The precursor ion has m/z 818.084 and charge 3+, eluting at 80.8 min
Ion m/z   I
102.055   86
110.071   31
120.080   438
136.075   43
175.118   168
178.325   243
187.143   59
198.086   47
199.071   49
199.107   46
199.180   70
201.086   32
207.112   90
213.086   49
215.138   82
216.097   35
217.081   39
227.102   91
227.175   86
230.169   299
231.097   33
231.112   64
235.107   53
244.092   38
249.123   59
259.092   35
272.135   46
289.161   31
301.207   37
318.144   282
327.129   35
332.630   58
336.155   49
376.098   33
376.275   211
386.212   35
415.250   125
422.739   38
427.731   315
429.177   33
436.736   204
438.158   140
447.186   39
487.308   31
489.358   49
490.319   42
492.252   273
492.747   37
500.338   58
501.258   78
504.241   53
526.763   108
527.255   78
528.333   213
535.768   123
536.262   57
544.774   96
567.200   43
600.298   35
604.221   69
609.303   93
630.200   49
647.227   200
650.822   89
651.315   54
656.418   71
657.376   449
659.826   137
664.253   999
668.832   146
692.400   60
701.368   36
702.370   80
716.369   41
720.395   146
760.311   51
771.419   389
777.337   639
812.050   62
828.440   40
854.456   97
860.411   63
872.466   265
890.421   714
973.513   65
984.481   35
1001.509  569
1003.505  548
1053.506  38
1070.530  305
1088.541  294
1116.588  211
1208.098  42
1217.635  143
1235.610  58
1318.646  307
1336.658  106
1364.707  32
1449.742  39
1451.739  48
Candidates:
  [TMT6plex]-ANIENTESFTLLIIPEC[Methylthio]NR - 99%
Mods: a TMT 6/10/11-plex tag on the N-terminus and methylthio (MMTS) blocking on C17; Chemical formula: C103[13C]4H175N26[15N]O34S2; Monoisotopic mass: 2451.2341 Da; Backbone bonds with an ion: 18 of 18; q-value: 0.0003; From protein: Titin (Ttn, A2ASS6); Location: 22610-22628; Organism: Mus musculus
What each peak is: 102.06 -> immonium E, 120.08 -> immonium F, 175.12 -> y1, 187.14 -> int. TL-CO, 198.09 -> int. NT-H2O, 199.07 -> int. ES-H2O, 199.11 -> int. PE-CO, 199.18 -> int. LL-CO, 207.11 -> int. SF-CO, 213.09 -> int. TE-H2O, 215.14 -> int. TL, 216.10 -> int. NT, 217.08 -> int. ES, 227.10 -> int. PE, 227.18 -> int. LL, 230.17 -> tag ion, 231.10 -> int. TE, 231.11 -> int. FT-H2O, 235.11 -> int. SF, 244.09 -> int. EN, 249.12 -> int. FT, 272.14 -> y2-NH3, 289.16 -> y2, 301.21 -> b1, 318.14 -> int. SFT-H2O, 332.63 -> y5++, 336.16 -> int. SFT, 376.10 -> int. PEC[Methylthio], 415.25 -> b2, 438.16 -> y3, 500.34 -> a3, 528.33 -> b3, 567.20 -> y4, 647.23 -> y5-NH3, 657.38 -> b4, 664.25 -> y5, 760.31 -> y6-NH3, 771.42 -> b5, 777.34 -> y6, 854.46 -> b6-H2O, 872.47 -> b6, 890.42 -> y7, 973.51 -> a7, 984.48 -> b7-NH3, 1001.51 -> b7, 1003.51 -> y8, 1070.53 -> b8-H2O, 1088.54 -> b8, 1116.59 -> y9, 1217.64 -> y10, 1235.61 -> b9, 1318.65 -> b10-H2O, 1336.66 -> b10, 1364.71 -> y11, 1449.74 -> b11, 1451.74 -> y12

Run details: The sample was prepared from Mus musculus. The study asks how the natural compound Corylin delays aging in mice, using proteome, phosphoproteome and lysine acetylome profiling of quadriceps, kidney and liver from male and female mice. Young, aged, and aged Corylin-treated mice are compared, with samples multiplexed by TMT 10-plex labeling alongside a pooled reference channel. These runs are the phosphoproteome part. Experimental condition: strain: C57BL/6J; material: quadriceps muscle; extract: TiO2 phosphopeptide enrichment (acetyl-lysine flow-through); sex: female; mixed groups: young, aged, aged + Corylin, pooled reference. The peptides result from digestion with trypsin. The mass spectrometer was Orbitrap Fusion Lumos.